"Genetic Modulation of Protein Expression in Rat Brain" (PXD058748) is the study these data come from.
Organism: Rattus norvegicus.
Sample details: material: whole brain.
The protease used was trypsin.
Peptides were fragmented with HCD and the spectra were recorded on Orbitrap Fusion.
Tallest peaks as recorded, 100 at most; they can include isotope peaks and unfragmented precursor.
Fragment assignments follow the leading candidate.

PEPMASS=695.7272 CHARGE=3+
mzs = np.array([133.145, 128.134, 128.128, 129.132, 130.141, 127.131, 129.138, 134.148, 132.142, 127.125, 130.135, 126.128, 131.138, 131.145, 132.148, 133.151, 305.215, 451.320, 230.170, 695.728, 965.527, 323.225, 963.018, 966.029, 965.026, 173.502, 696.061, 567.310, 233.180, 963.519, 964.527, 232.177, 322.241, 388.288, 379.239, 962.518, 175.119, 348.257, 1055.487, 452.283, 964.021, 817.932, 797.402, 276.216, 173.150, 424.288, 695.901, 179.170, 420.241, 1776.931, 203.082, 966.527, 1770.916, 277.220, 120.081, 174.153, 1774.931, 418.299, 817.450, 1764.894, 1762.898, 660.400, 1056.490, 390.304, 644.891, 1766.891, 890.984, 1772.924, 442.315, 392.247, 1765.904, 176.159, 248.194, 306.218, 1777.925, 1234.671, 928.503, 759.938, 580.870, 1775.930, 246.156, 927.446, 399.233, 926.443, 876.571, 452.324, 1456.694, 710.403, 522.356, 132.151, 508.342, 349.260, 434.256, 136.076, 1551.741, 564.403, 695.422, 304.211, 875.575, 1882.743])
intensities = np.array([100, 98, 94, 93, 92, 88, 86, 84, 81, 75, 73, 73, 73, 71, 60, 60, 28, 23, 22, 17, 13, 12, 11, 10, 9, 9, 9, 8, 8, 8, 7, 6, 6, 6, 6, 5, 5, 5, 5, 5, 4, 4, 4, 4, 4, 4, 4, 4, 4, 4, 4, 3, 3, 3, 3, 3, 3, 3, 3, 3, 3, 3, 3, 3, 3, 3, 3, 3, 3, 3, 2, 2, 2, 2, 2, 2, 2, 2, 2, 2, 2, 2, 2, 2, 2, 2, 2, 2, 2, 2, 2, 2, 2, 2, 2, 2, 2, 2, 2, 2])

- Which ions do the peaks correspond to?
  451.320: y1 +K[+304.2071], 442.315: y2 2+ +K[+304.2071], 644.891: y5 2+ +EEF, 759.938: y7 2+ +TE, 817.450: y8 2+ +D, 452.283: b1 +[+304.2071]-F, 567.310: b2 +D, 797.402: b4 +TE, 926.443: b5 +E, 1055.487: b6 +E, 817.932: b8 2+ +FK[+304.2071], 424.288: a1, 695.728: p 3+, 120.081: Imm-F, 305.215: intact tag, 126.128: reporter, 127.125: reporter, 127.131: reporter, 128.128: reporter, 128.134: reporter, 129.132: reporter, 129.138: reporter, 130.135: reporter, 130.141: reporter, 131.138: reporter, 131.145: reporter, 132.142: reporter, 132.148: reporter, 132.151: reporter, 133.145: reporter, 133.151: reporter, 134.148: reporter, 306.218: intact tag M+1, 452.324: y1 M+1, 696.061: p 3+ M+1, 927.446: b5 M+1, 1056.490: b6 M+1

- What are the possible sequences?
  1. [+304.2071]-FDTEEEFK[+304.2071]K[+304.2071], 99%

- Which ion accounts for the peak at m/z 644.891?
  mz=644.891; ion=y5 2+; description=the last 5 residues (EEFKK), charge 2+